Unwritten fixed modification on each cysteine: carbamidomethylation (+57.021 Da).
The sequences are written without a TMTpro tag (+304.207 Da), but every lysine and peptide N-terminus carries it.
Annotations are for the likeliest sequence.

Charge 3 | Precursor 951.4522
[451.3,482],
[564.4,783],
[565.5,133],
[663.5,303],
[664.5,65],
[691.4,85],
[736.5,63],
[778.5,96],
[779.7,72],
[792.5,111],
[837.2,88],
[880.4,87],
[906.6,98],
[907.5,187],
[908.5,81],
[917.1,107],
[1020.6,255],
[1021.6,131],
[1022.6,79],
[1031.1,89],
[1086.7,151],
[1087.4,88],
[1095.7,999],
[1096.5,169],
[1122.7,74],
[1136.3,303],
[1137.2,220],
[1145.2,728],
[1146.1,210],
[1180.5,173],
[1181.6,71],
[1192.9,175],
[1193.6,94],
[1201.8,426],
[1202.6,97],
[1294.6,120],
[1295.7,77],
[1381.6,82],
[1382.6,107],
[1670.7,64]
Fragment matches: 1095.7 b15^2, 564.4 y2, 1145.2 b16^2, 451.3 y1, 1201.8 b17^2, 663.5 y3, 1136.3 b16-H2O^2, 1020.6 b6, 907.5 b5, 1180.5 b7, 1086.7 b15-H2O^2, 565.5 y2 iso1, 1021.6 b6 iso1, 1294.6 b8, 792.5 y4, 917.1 y12^2, 906.6 y5, 778.5 b4, 1031.1 b14^2, 837.2 y11^2, 691.4 b9^2, 1381.6 b9, 908.5 b5 iso1, 1295.7 b8 iso1, 1181.6 b7 iso1, 664.5 y3 iso1, 1670.7 b11, 736.5 y9^2
Suggested sequence: GTWEELCNSCEM[Oxidation]ENEVLK
Est. probability: 99%
Could also be: -
Modifications: oxidation on M12
Calculated monoisotopic mass: 2851.3324 Da
Precursor error: +0.8 ppm
Explained intensity: 81%
Protein's organism: Homo sapiens
Residues whose order the peaks leave open: G1-E4, C10-E11, M12-E13

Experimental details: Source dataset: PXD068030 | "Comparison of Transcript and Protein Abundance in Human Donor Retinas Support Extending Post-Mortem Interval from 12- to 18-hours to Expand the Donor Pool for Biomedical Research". Sample source (organism): Homo sapiens. Sample conditions: material: retina (macular punch inferior to fovea); mixed in multiplex: post-mortem interval 12 h and 18 h, 7 donors; fraction: high pH fraction 21% acetonitrile. Proteins were proteolysed with trypsin. Fragmentation: CID; instrument: Orbitrap Eclipse. Expect fragment mass errors of up to 0.5 m/z.